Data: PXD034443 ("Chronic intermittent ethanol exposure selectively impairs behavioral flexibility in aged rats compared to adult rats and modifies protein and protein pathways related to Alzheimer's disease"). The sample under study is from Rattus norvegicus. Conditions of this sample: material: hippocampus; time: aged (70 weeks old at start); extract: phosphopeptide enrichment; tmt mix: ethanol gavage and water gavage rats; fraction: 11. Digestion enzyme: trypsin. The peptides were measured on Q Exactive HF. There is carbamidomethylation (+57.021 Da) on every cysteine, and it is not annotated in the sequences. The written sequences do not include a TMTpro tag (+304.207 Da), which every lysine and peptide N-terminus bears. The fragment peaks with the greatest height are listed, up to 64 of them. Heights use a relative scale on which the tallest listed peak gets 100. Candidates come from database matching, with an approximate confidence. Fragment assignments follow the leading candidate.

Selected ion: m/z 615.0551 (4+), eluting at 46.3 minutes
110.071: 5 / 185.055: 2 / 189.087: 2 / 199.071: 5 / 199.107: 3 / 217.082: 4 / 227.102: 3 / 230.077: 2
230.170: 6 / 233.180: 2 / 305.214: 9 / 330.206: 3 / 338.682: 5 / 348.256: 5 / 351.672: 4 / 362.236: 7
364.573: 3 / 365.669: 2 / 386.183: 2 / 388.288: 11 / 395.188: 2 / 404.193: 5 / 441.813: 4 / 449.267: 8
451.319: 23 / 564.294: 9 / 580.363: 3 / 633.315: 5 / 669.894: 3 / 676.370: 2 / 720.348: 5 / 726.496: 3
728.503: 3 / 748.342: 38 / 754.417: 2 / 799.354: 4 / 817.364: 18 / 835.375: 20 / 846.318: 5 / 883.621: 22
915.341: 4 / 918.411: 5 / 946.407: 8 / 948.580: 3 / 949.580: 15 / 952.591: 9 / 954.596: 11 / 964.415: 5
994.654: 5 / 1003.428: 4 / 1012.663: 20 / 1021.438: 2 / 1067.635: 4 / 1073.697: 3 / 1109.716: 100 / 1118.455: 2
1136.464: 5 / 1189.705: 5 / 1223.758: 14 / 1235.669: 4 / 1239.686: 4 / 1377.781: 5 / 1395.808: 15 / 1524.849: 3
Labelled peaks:
| m/z | ion |
|---|---|
| 1109.716 | y4 |
| 748.342 | b5-H3PO4 |
| 451.319 | y1 |
| 883.621 | y2 |
| 835.375 | b6-H3PO4 |
| 1012.663 | y3 |
| 1395.808 | y7 |
| 1223.758 | y5 |
| 564.294 | b3 |
| 305.214 | intact tag |
| 449.267 | b2 |
| 362.236 | b1 |
| 1136.464 | b9-H3PO4 |
| 964.415 | b7-H3PO4 |
| 994.654 | y3-H2O |
| 846.318 | b5 |
| 633.315 | b4-H3PO4 |
| 199.071 | SE-H2O internal |
| 915.341 | b6-H2O |
| 217.082 | SE internal |
| 199.107 | PE-CO internal |
| 227.102 | PE internal |
| 669.894 | y6++ |
| 1524.849 | y8 |
| 189.087 | SE-CO internal |
| 1021.438 | b8-H3PO4 |
| 754.417 | y8-NH3++ |
| 230.077 | DN internal |
Best candidate: GSDS(ph)DSEGDNPEKK (secure)
Modifications: phosphorylation on S4
Molecular formula: C80[13C]21H165N20[15N]6O41P
Calculated mass: 2456.1890 Da
Matched intensity: 66%
Cleavages seen: 12 of 13
Protein match: Vacuolar protein sorting-associated protein 4A (Vps4a, Q793F9)
Organism: Rattus norvegicus
Neutral mass: 2456.191 Da